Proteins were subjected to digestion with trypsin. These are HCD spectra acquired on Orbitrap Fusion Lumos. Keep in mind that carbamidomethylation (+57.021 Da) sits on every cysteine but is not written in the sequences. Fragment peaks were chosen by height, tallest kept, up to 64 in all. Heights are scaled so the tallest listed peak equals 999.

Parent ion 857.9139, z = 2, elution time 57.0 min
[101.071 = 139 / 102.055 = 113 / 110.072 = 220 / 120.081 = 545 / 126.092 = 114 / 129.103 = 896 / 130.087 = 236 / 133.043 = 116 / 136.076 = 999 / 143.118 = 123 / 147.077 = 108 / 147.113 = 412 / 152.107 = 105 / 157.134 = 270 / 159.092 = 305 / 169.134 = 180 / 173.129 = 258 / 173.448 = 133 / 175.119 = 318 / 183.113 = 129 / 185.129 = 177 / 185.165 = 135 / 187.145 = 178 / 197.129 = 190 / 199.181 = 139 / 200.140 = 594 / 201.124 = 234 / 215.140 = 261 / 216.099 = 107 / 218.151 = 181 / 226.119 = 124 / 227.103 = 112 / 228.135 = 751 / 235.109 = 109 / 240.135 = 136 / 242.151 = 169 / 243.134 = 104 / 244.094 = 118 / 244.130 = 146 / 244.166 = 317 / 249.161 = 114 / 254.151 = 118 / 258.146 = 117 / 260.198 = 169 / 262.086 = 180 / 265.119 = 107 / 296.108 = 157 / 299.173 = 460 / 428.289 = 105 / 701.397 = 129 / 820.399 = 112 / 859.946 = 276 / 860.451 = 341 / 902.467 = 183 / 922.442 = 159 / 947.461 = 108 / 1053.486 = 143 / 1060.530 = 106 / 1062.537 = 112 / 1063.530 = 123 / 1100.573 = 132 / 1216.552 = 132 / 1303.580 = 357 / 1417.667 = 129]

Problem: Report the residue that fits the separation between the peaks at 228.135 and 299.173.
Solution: The observed gap, 71.038, agrees with the residue mass of alanine (A), 71.037.

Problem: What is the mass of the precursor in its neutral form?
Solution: 1713.813 Da. Working: subtract the proton mass 1.00728 from the m/z, then multiply by 2.

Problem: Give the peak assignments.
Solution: {"y1 +R": 175.119, "y8": 922.442, "y9 +M": 1053.486, "y10 +Y": 1216.552, "y11 +S": 1303.580, "b2 +NL": 228.135, "b3 +A": 299.173, "a2": 200.140, "Q immonium": 101.071, "E immonium": 102.055, "Y immonium": 136.076}

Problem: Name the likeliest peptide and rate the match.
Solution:
  NLAISYMNEAQAYAR (prob. 99%)

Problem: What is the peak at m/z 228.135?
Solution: The peak at m/z 228.135 is b2: the first 2 residues (NL), charge 1+.

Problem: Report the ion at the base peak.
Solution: Assignment for m/z 136.076: Y immonium, i.e. the immonium ion of tyrosine.

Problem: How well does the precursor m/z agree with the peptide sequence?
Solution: Error in ppm: -0.7 (calculated m/z 857.9145).

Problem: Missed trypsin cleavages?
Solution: No missed cleavages.